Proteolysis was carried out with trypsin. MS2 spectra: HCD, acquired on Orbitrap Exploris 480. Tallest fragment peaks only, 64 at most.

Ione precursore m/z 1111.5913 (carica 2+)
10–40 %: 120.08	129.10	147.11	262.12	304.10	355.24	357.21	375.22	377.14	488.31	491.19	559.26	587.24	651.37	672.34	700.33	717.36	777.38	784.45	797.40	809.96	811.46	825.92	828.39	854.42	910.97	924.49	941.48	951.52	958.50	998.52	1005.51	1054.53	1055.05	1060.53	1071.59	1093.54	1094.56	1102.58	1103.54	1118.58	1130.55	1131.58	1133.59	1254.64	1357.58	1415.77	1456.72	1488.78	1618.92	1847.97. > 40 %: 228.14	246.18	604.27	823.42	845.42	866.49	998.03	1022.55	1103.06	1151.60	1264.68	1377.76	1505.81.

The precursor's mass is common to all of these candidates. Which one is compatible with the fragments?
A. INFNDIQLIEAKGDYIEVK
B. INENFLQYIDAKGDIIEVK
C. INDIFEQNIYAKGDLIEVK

A, which is INFNDIQLIEAKGDYIEVK. Matched b and y ions per candidate: 24 for A, 9 for B and 9 for C.

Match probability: 99%
Matched peaks:
120.08,immonium F
129.10,y1-H2O
147.11,y1
228.14,b2
246.18,y2
262.12,internal NF
355.24,internal IQL
357.21,y3-H2O
375.22,y3
377.14,internal FND
488.31,y4
491.19,internal NFND
587.24,b5-NH3
604.27,b5
651.37,y5
700.33,b6-NH3
717.36,b6
809.96,y14 2+
823.42,y7
828.39,b7-NH3
845.42,b7
924.49,b16 2+
941.48,b8-NH3
951.52,y8
958.50,b8
998.03,y17 2+
1022.55,y9
1055.05,y18 2+
1071.59,b9
1102.58,prec-H2O 2+
1103.06,prec-NH3 2+
1133.59,y10-H2O
1151.60,y10
1254.64,b11-NH3
1264.68,y11
1377.76,y12
1488.78,y13-NH3
1505.81,y13
1618.92,y14
1847.97,b16